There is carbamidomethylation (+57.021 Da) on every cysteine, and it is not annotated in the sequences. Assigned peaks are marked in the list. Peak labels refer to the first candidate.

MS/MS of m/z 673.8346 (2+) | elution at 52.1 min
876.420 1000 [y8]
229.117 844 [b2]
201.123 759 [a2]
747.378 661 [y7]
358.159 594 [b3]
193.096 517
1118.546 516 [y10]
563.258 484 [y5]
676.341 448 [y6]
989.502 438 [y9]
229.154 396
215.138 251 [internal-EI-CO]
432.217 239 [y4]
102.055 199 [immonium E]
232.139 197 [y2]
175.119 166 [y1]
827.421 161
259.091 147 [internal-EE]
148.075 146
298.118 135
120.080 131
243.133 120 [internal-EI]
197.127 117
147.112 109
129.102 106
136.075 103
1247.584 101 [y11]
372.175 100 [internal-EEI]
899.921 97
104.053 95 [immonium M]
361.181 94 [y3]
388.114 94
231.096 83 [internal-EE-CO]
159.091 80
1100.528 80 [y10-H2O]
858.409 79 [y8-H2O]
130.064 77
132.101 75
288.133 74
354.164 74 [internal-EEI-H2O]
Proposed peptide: VEEIEALMAEGR
Posterior probability: 0.99
Lower-ranked matches: none in contention
PTMs: none
Calculated mass: 1345.6548 Da
Intensity explained: 76%
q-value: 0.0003
Termini: one end was not made by the enzyme

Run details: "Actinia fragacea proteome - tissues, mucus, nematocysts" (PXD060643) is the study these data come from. Organism: Actinia fragacea. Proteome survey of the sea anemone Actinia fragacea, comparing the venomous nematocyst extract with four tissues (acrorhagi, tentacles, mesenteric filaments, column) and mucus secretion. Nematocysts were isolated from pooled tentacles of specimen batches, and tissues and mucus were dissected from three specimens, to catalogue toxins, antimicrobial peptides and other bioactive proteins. Protein digestion was performed with trypsin. Spectra were acquired by HCD fragmentation; the instrument was Q Exactive HF.